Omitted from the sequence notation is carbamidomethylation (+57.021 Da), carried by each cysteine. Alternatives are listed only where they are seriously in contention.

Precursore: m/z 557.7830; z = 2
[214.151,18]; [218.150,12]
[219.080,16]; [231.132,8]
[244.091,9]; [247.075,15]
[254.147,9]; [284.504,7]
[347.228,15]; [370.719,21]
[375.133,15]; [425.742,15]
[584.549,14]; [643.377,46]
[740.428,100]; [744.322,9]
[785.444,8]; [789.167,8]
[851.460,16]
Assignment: MDQPPQAK[Lactyl]K (prob. 85%); MDQPPQAKK[Lactyl] (prob. 5%)
The site of the modification is ambiguous.
PTMs: lactylation on K8 | Theoretical neutral mass: 1113.5488 Da | Share of listed intensity explained: 70% | Bonds covered: 4 of 8 | From protein: Heat shock 70 kDa protein 4 (HSPA4, P34932) | Taxon: Homo sapiens | Observed mass: 1113.551 Da
Ions assigned for the leading candidate: a2 at 219.080, internal DQ at 244.091, b2 at 247.075, y2 at 347.228, y6^2+ at 370.719, b3 at 375.133, y5 at 643.377, y6 at 740.428, y7-NH3 at 851.460

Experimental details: Species: Homo sapiens. The protease here was trypsin. Measured on Q Exactive HF (HCD).